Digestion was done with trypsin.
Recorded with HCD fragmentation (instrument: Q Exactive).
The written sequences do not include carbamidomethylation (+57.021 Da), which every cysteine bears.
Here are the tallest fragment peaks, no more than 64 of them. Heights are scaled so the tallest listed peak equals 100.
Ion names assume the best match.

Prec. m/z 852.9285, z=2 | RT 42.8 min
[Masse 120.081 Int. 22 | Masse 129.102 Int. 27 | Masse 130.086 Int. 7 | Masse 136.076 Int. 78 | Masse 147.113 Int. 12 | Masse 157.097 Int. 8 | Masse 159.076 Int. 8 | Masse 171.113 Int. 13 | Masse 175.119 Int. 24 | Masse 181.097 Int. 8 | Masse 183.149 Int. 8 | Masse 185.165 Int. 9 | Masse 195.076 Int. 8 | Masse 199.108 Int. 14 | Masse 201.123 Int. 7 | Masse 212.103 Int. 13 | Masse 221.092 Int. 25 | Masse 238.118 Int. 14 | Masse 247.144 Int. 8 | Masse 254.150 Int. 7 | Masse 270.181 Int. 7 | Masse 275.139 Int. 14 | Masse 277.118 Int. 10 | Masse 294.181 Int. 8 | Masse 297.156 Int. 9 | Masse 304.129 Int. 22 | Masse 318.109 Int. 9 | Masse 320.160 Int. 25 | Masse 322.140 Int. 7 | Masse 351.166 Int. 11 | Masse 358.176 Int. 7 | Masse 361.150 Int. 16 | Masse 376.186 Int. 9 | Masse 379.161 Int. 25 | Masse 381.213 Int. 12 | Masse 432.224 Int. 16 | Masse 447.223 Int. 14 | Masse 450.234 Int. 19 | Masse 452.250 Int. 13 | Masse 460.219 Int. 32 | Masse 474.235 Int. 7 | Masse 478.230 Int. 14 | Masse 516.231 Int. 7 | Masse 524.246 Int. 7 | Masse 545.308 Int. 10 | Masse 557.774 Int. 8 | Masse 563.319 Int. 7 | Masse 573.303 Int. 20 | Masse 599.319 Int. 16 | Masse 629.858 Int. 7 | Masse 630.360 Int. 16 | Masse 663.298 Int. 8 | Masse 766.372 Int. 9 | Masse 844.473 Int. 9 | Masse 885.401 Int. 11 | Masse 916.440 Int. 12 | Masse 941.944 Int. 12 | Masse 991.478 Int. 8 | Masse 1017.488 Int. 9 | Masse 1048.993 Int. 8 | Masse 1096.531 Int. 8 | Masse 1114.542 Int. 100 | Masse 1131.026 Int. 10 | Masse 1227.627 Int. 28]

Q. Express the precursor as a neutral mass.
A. The expression (m/z − 1.00728) × 2 evaluates to 1703.842 Da.

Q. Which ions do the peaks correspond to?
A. 147.113 = y1 +K, 294.181 = y2 +F, 381.213 = y3 +S, 452.250 = y4 +A, 599.319 = y5 +F, 916.440 = y8 +STE, 1017.488 = y9 +T, 1114.542 = y10 +P, 557.774 = y10(2+), 1227.627 = y11 +L, 159.076 = b2 +GT, 322.140 = b3 +Y, 379.161 = b4 +G, 478.230 = b5 +V, 129.102 = y1-H2O, 130.086 = y1-NH3, 1096.531 = y10-H2O, 304.129 = b3-H2O, 361.150 = b4-H2O, 460.219 = b5-H2O, 573.303 = b6-H2O, 351.166 = a4, 450.234 = a5, 157.097 = int(GV), 171.113 = int(PT-CO), 181.097 = int(PT-H2O), 199.108 = int(PT), 221.092 = int(YG), 270.181 = int(GVL), 277.118 = int(EF), 320.160 = int(YGV), 516.231 = int(PTSTE), 663.298 = int(PTSTEF), 120.081 = immonium F, 136.076 = immonium Y

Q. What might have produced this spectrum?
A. GTYGVLPTSTEFASFK [almost certain]

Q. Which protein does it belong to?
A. Membrane protein (VSAL_II1088, B6EPX8), residues 121 to 136.

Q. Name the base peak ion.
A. The peak at m/z 1114.542 is assigned to y10, which represents the last 10 residues (PTSTEFASFK), charge 1+.

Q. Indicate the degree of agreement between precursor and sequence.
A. Computed m/z 852.9276, giving +1.1 ppm error.